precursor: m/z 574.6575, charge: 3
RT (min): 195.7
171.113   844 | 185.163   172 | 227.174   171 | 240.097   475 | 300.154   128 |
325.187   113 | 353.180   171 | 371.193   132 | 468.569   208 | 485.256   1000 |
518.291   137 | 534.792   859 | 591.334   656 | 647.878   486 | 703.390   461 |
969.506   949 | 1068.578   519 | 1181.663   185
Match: GLEQLLVGGSHLKENK
Reliability: fairly confident, 90%
Elemental formula: C75H128N22O24; Calculated mass: 1720.9472 Da; Cleavages seen: 7 of 15; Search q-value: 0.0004; Source protein: Collagen alpha-1(VI) chain (COL6A1, P12109); Position in protein: 136-151; Protein's organism: Homo sapiens; Neutral mass: 1720.951 Da; Order not shown by the fragments: G1-L2, G8-L12, K13-K16
Fragment annotation:
| m/z | ion |
|---|---|
| 518.291 | y4+ |
| 969.506 | y9+ |
| 485.256 | y9++ |
| 1068.578 | y10+ |
| 534.792 | y10++ |
| 1181.663 | y11+ |
| 591.334 | y11++ |
| 647.878 | y12++ |
| 171.113 | b2+ |
| 300.154 | b3+ |
| 703.390 | y13-NH3++ |
| 227.174 | int LL |
| 353.180 | int LEQ-H2O |
| 371.193 | int LEQ |

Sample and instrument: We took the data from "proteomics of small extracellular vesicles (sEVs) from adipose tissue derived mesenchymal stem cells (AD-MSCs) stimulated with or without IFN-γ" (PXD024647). Sample origin: Homo sapiens. The study asks how interferon-gamma pre-conditioning of human adipose tissue-derived mesenchymal stem cells changes the protein cargo of their small extracellular vesicles, which are tested as a therapy for liver cirrhosis. Vesicles from unstimulated and IFN-gamma-stimulated cells were compared by label-free proteomics, one preparation per condition. Sample conditions: strain: adipose tissue-derived mesenchymal stem cells (passage 4); material: small extracellular vesicles from culture supernatant; treatment: none (control); medium: serum-free advanced DMEM with GlutaMAX; time: 48 h conditioning; extract: ultracentrifugation-enriched small extracellular vesicles, tryptic digest. Digest: trypsin. Which instrument? Q Exactive HF.